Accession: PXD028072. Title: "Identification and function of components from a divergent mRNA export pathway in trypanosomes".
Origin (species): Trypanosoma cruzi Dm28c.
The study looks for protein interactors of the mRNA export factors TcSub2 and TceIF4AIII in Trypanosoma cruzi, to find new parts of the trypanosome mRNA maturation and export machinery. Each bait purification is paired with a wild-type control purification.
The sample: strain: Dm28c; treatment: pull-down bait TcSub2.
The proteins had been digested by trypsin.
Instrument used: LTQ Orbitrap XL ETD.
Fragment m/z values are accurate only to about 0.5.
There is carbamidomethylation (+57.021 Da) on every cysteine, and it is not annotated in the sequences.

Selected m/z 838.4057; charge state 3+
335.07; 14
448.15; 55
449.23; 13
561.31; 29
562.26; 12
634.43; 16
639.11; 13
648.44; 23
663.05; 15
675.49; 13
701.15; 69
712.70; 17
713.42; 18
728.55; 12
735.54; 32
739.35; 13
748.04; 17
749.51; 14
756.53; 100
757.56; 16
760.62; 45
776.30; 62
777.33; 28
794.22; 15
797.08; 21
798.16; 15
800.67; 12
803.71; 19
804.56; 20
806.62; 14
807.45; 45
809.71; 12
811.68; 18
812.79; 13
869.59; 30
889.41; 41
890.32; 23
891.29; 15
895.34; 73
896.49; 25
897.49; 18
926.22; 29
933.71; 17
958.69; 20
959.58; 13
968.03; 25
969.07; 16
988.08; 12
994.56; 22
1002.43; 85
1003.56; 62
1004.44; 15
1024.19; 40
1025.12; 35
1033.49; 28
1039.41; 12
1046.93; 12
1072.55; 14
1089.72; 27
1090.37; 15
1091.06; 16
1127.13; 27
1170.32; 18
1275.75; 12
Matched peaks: 335.07 (y2), 448.15 (y3), 561.31 (y4), 648.44 (y5), 735.54 (y6), 895.34 (y7), 994.56 (y8), 712.70 (y13++), 756.53 (y14++), 869.59 (y16++), 926.22 (y17++), 663.05 (b6), 776.30 (b7), 889.41 (b8), 1002.43 (b9), 760.62 (b15++), 933.71 (b18++), 1170.32 (b22++), 968.03 (b19-H2O++), 1033.49 (b20++ or y19++), 1090.37 (b21++ or y20++), 562.26 (y4 isotope), 777.33 (b7 isotope), 890.32 (b8 isotope), 896.49 (y7 isotope), 1003.56 (b9 isotope)
Proposed peptide: FGEDDVIIISGTSNAVCSSIICR
Certainty: firm
Modifications: only the fixed ones
Calculated monoisotopic mass: 2512.1938 Da
Precursor mass error: +0.6 ppm
Share of listed intensity explained: 56%
Cleavages seen: 13 of 22
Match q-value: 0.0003
Source protein: T-complex protein 1 subunit alpha (TCDM_02683, V5B5Q0)
Location: 360-382
Organism: Trypanosoma cruzi